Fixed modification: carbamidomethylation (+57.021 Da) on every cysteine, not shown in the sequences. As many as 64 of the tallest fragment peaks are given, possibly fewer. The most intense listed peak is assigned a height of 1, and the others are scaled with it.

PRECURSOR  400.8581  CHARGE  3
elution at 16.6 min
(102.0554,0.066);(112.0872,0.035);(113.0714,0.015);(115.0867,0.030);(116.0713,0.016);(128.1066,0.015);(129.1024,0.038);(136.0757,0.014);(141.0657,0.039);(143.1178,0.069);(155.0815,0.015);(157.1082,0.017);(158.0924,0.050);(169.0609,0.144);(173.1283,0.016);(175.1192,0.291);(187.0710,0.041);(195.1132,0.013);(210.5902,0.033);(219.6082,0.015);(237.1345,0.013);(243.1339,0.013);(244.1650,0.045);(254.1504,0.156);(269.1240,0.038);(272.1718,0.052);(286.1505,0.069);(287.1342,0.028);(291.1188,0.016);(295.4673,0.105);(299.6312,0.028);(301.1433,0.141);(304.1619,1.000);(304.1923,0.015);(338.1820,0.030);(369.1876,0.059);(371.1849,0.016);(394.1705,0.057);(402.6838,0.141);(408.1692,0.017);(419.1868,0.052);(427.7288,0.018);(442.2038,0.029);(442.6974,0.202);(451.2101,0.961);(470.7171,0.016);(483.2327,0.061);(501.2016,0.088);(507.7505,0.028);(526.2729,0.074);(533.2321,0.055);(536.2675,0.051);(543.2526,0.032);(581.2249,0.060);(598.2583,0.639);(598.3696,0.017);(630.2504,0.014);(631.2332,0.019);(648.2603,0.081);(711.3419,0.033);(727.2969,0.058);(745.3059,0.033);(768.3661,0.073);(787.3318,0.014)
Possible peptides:
#1 EGIPRDNDER: 0.99
PTMs: none
Molecular formula: C47H77N17O20
Precursor error: -0.5 ppm
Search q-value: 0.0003
Neutral mass: 1199.552 Da
Order taken from the database: none
Assignments: 102.0554 [a1], 112.0872 [Imm-R-17], 157.1082 [y1-18], 158.0924 [y1-17], 169.0609 [b2-18], 175.1192 [y1], 187.0710 [b2], 286.1505 [y2-18], 287.1342 [y2-17], 301.1433 [y7^3+], 304.1619 [y2], 369.1876 [int(PRD)], 394.1705 [y6-17^2+], 402.6838 [y6^2+], 419.1868 [y3], 442.2038 [y7-18^2+], 442.6974 [y7-17^2+], 451.2101 [y7^2+], 483.2327 [int(PRDN)], 507.7505 [y8^2+], 533.2321 [y4], 536.2675 [y9^2+], 598.2583 [int(PRDND)], 630.2504 [y5-18], 631.2332 [y5-17], 648.2603 [y5], 727.2969 [int(PRDNDE)], 787.3318 [y6-17]

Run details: Organism(s): Clostridioides difficile 630. Sample details: strain: 630; material: spores; extract: total spore proteins, urea 8 M. Protein cleavage by trypsin. Spectra were recorded on Q Exactive HF using HCD fragmentation.